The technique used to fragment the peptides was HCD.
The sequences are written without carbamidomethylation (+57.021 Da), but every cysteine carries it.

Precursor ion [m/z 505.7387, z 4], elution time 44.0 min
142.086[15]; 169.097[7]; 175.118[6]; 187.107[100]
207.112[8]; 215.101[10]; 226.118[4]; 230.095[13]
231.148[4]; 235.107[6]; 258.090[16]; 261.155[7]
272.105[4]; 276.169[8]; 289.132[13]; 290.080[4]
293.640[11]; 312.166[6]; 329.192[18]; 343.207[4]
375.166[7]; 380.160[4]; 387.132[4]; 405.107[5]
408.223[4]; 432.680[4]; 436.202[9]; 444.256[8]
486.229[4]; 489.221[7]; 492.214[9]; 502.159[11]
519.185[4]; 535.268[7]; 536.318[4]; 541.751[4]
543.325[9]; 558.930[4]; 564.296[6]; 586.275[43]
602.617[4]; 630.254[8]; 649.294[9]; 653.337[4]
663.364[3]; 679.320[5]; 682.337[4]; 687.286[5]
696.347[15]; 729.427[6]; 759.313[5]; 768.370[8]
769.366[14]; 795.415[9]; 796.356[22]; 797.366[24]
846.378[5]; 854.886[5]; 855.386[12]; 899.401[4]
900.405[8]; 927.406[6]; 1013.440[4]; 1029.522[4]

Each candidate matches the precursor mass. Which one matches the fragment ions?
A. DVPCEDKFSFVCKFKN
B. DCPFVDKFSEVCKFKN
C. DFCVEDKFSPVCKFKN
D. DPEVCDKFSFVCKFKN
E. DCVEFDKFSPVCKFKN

A, i.e. DVPCEDKFSFVCKFKN.

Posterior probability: 99%
What each peak is: 261.155 (y2 +KN); 408.223 (y3 +F); 536.318 (y4 +K); 696.347 (y5 +C); 795.415 (y6 +V); 1029.522 (y8 +SF); 854.886 (y13^2+); 602.617 (y14^3+ +P); 215.101 (b2 +DV); 679.320 (y5-NH3); 846.378 (y13-NH3^2+); 187.107 (a2); 387.132 (int. PCE); 405.107 (int. CED); 436.202 (int. CKF); 502.159 (int. PCED); 535.268 (int. FVCK); 564.296 (int. CKFK); 630.254 (int. PCEDK)